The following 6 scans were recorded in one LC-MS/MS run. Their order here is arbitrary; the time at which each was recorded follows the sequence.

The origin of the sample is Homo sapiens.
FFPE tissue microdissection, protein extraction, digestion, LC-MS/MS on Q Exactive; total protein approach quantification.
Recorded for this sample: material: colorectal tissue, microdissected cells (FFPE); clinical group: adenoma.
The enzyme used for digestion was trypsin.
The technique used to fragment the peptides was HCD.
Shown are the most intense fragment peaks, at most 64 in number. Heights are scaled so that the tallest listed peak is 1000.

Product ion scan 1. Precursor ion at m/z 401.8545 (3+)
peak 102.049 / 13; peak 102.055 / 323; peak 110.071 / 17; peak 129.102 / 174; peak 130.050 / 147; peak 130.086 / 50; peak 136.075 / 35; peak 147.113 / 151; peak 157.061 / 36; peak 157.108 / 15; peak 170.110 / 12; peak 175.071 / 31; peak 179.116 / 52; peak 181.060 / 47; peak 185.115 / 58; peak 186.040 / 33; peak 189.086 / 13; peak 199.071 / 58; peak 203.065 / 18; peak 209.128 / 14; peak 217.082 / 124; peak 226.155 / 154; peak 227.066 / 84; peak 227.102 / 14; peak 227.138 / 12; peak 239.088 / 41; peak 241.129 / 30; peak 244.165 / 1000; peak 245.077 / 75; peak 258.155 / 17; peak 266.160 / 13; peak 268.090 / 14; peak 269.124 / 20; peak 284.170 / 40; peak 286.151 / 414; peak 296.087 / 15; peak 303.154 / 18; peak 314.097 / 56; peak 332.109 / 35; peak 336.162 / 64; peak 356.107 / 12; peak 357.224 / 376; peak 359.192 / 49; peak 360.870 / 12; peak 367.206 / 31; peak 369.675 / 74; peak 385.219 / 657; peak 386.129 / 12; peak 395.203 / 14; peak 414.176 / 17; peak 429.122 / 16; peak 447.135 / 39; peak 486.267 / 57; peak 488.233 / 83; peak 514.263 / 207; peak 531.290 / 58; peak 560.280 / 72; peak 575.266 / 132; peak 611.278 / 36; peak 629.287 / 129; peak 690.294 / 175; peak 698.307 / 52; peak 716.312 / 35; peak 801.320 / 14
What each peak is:
mz,ion
244.165,y2
385.219,b3
286.151,b2
357.224,a3
102.055,Imm-E
514.263,b4
690.294,y6
129.102,y1-H2O
226.155,y2-H2O
147.113,y1
575.266,y5
629.287,b5
217.082,int(SE)
227.066,int(EN[+0.9840]-H2O)
488.233,y4
245.077,int(EN[+0.9840])
199.071,int(SE-H2O)
486.267,a4
314.097,int(EN[+0.9840]S-H2O)
698.307,b6-H2O
130.086,y1-NH3
359.192,y3
447.135,int(N[+0.9840]SED)
611.278,b5-H2O
332.109,int(EN[+0.9840]S)
367.206,b3-H2O
175.071,int(N[+0.9840]S-CO)
269.124,b2-NH3
203.065,int(N[+0.9840]S)
258.155,a2
414.176,b7-H2O++
801.320,y7-H2O
189.086,int(SE-CO)
227.138,y2-NH3
Rank 1: REVEN[+0.9840]SEDPK
Match confidence: very strong, 99%
Recorded at 18.4 min

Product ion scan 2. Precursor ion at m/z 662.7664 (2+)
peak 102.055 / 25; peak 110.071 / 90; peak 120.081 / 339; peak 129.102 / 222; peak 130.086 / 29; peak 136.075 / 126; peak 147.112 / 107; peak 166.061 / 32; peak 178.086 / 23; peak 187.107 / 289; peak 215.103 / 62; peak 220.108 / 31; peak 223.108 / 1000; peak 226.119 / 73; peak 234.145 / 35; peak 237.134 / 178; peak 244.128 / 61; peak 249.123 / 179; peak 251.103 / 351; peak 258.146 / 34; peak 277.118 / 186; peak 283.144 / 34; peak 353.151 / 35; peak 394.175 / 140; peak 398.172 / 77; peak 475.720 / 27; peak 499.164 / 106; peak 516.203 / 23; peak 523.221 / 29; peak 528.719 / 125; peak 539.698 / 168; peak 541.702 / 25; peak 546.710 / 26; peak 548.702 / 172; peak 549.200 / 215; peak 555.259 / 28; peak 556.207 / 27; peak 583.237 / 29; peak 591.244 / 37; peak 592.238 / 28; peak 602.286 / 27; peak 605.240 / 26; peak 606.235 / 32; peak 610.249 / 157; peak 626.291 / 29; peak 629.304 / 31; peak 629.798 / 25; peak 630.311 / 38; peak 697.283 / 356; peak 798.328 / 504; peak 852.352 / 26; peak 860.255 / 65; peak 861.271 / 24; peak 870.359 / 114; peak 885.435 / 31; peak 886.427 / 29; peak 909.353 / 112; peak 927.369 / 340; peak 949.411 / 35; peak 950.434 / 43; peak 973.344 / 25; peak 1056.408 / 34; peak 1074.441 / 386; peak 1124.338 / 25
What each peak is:
mz,ion
223.108,a2
798.328,y7
1074.441,y9
697.283,y6
251.103,b2
927.369,y8
120.081,Imm-F
129.102,y1-H2O
277.118,int(FE)
249.123,int(FE-CO)
610.249,y5
394.175,y3
136.075,Imm-Y
528.719,y9-H2O++
909.353,y8-H2O
147.112,y1
398.172,b3
234.145,y2
130.086,y1-NH3
523.221,y4
592.238,y5-H2O
102.055,Imm-E
Rank 1: SYFETSSEC[+57.0215]SK
Match confidence: strong, 90%
Recorded at 55.6 min

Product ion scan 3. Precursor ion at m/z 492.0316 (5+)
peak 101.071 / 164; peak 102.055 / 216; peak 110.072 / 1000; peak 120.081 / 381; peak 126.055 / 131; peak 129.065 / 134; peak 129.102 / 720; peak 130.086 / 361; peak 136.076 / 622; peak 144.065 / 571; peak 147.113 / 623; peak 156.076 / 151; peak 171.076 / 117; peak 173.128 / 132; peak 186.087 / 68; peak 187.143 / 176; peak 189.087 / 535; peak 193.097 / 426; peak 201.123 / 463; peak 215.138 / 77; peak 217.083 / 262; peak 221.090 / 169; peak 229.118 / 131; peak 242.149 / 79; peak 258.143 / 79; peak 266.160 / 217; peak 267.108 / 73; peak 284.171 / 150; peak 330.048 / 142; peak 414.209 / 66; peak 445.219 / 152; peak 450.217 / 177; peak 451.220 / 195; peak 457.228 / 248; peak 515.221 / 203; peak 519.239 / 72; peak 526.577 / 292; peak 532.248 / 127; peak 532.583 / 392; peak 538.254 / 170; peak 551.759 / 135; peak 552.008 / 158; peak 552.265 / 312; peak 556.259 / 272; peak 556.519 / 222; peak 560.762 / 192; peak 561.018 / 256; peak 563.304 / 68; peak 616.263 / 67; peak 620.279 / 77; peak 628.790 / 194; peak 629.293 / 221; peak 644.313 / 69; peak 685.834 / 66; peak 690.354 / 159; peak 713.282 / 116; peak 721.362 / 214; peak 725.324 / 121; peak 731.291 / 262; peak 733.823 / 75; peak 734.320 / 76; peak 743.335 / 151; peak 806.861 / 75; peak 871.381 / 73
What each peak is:
mz,ion
110.072,Imm-H
129.102,y1-H2O
147.113,y1
136.076,Imm-Y
189.087,a2
130.086,y1-NH3
217.083,b2
731.291,b6
457.228,y11+++
629.293,y10++ M+1
266.160,y2-H2O
102.055,Imm-E
515.221,int(ERND)
628.790,y10++
538.254,y13+++
101.071,Imm-Q
690.354,y6
284.171,y2
551.759,y9-NH3++
725.324,b12-NH3++
713.282,b6-H2O
620.279,y10-NH3++
734.320,b12++ M+1
733.823,b12++
616.263,b5
414.209,y7++
Rank 1: DTERNDIQDLHEYHSGYVHK
Match confidence: very strong, 99%
Recorded at 69.6 min

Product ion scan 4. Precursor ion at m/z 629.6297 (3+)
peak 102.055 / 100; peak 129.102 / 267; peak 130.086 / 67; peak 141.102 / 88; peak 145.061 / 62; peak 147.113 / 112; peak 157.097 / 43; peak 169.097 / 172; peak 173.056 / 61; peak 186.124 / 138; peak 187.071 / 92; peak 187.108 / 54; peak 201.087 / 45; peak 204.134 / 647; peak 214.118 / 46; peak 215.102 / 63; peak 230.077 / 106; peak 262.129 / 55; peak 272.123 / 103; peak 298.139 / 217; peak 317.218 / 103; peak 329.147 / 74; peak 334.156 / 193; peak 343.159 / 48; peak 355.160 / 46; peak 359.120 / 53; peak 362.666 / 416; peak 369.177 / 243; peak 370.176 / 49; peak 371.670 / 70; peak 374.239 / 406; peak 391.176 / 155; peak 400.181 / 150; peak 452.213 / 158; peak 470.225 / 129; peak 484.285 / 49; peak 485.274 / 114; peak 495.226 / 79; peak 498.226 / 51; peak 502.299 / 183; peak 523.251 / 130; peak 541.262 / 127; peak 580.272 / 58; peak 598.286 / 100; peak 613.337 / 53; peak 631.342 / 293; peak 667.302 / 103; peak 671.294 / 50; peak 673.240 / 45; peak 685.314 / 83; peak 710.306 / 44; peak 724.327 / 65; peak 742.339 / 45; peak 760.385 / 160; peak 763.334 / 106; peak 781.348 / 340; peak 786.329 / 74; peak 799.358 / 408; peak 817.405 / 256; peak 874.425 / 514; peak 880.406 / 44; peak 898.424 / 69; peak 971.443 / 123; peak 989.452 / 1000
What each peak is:
mz,ion
989.452,y10
204.134,y2
874.425,y9
799.358,b10
374.239,y4
781.348,b10-H2O
631.342,y6
129.102,y1-H2O
817.405,y8
369.177,b4
298.139,b3
502.299,y5
169.097,b2
760.385,y7
452.213,b5-H2O
186.124,y2-H2O
523.251,b6-H2O
470.225,b5
541.262,b6
971.443,y10-H2O
485.274,y5-NH3
147.113,y1
230.077,int(N[+0.9840]GG)
317.218,y3
667.302,b8-H2O
272.123,int(AEA)
102.055,Imm-E
598.286,b7
187.071,int(GE)
141.102,a2
685.314,b8
495.226,y10++
329.147,int(GGVN[+0.9840])
898.424,b11
130.086,y1-NH3
724.327,b9-H2O
215.102,int(VN[+0.9840])
145.061,int(GS)
173.056,int(N[+0.9840]G)
580.272,b7-H2O
187.108,y2-NH3
359.120,int(N[+0.9840]GGE)
214.118,int(GGV)
742.339,b9
201.087,int(AE)
157.097,int(GV)
Rank 1: PAEATAGSGGVN[+0.9840]GGEEQGLGK
Match confidence: very strong, 99%
Recorded at 60.8 min

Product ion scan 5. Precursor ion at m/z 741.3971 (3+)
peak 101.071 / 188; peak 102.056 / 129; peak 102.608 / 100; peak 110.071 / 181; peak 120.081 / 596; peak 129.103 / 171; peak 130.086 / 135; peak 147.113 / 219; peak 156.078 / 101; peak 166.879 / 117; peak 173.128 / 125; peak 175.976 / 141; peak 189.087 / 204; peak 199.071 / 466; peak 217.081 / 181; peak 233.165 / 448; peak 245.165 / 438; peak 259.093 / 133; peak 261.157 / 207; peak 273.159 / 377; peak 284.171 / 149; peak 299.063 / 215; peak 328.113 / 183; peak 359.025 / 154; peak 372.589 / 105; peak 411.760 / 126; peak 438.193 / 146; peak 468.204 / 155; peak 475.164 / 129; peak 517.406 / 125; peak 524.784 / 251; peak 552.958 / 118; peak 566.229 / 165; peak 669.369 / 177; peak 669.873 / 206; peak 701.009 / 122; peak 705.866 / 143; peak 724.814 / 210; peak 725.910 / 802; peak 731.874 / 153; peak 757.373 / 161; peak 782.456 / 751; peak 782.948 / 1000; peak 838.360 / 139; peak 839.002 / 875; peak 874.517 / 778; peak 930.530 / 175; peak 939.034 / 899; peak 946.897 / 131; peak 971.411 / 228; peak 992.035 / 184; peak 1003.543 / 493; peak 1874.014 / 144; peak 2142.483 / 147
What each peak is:
mz,ion
939.034,y16++
839.002,y14++
725.910,y12++
874.517,y15++
782.456,y13++
1003.543,y17++
199.071,b2-H2O
147.113,y1
669.873,y11++ M+1
189.087,a2
101.071,Imm-Q
328.113,b3-H2O
110.071,Imm-H
217.081,b2
669.369,y11++
930.530,y16-NH3++
129.103,y1-H2O
284.171,y2
130.086,y1-NH3
259.093,int(EE)
102.056,Imm-E
475.164,b4
Rank 1: DTEEALLINLRDSQVLQHK
Match confidence: very strong, 99%
Recorded at 157.0 min

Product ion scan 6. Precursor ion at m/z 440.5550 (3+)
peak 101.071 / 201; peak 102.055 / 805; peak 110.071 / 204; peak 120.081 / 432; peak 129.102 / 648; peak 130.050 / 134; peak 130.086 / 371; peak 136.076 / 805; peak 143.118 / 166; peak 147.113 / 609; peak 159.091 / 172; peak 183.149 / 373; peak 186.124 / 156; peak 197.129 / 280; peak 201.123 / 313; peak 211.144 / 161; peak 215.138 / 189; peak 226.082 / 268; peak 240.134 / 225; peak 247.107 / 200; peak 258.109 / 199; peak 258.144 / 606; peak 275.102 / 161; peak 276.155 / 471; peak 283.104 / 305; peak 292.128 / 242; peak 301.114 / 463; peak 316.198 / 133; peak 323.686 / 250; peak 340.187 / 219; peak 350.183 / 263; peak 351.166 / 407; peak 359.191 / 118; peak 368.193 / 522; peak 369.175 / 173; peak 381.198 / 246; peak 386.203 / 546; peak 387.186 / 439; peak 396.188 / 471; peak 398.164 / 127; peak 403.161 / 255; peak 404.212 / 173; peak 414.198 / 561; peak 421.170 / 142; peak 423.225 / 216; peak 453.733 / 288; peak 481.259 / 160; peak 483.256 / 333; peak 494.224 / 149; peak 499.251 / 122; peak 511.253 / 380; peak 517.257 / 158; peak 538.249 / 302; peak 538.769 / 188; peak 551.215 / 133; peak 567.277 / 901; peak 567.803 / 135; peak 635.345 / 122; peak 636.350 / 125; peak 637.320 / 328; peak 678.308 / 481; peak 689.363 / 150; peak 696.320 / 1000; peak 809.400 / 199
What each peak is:
mz,ion
696.320,y5
567.277,y4
102.055,a1
136.076,Imm-Y
129.102,y1-H2O
147.113,y1
258.144,y2-H2O
414.198,b4
386.203,y3-H2O
678.308,y5-H2O
276.155,y2
396.188,b4-H2O
301.114,b3
387.186,y3-NH3
511.253,b5
183.149,int(LP-CO)
130.086,y1-NH3
483.256,a5
283.104,b3-H2O
453.733,y7++
226.082,b2-H2O
403.161,int(EYQ-H2O)
292.128,int(YQ)
340.187,int(PLE)
101.071,Imm-Q
809.400,y6
258.109,int(QE)
404.212,y3
211.144,int(LP)
494.224,b5-NH3
421.170,int(EYQ)
Rank 1: ENGLPLEYQEK
Match confidence: very strong, 99%
Recorded at 92.5 min